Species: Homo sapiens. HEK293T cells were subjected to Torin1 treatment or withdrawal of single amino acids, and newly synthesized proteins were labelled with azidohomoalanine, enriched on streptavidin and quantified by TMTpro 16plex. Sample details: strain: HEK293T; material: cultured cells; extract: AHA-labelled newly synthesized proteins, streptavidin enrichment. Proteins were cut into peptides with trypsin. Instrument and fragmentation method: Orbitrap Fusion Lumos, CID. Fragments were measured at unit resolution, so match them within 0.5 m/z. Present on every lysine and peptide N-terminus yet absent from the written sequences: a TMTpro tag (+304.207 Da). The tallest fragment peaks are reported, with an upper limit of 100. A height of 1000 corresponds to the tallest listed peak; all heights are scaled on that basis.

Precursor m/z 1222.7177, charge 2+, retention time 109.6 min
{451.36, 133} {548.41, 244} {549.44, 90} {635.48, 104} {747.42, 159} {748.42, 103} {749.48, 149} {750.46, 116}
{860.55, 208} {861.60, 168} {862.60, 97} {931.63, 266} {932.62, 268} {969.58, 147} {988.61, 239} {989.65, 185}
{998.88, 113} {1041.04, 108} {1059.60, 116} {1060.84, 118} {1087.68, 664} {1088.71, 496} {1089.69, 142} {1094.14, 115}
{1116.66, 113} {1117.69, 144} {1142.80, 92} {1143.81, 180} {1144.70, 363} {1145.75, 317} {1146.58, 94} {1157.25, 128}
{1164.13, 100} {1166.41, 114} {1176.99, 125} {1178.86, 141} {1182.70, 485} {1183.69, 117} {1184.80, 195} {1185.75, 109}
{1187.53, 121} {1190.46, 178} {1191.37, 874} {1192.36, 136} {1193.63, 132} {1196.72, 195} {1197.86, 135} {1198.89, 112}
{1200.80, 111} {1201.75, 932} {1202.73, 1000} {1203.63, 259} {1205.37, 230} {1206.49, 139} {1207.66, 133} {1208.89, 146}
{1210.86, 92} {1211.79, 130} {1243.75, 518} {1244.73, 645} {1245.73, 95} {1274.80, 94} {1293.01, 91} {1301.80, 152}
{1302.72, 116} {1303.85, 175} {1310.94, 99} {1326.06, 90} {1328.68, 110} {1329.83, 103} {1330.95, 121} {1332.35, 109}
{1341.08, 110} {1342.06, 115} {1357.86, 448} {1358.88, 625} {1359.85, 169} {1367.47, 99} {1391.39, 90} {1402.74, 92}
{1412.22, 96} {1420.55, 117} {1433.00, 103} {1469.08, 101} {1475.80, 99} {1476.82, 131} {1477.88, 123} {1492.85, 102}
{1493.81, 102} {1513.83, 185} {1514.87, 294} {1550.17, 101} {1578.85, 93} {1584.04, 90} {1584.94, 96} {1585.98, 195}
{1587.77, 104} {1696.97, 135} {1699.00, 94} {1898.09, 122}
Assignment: AIEEIAGVGVPELINSPK (99%)
PTMs: only the fixed ones; Precursor error: +1.0 ppm; Explained intensity: 31%; Cleavages seen: 12 of 17; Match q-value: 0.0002; Protein match: Fanconi anemia group D2 protein (FANCD2, Q9BXW9); Residues: 1199-1216; Taxon: Homo sapiens; Precursor neutral mass: 2443.421 Da; Order taken from the database: A1-E4, P11-L13
Peak annotations:
  451.36 y1
  548.41 y2
  635.48 y3
  749.48 y4
  862.60 y5
  1201.75 y8
  1357.86 y10
  1513.83 y12
  1584.94 y13
  747.42 b4
  860.55 b5
  931.63 b6
  988.61 b7
  1087.68 b8
  1144.70 b9
  1243.75 b10
  1059.60 a8
  549.44 y2 13C
  989.65 b7 13C
  1088.71 b8 13C
  1145.75 b9 13C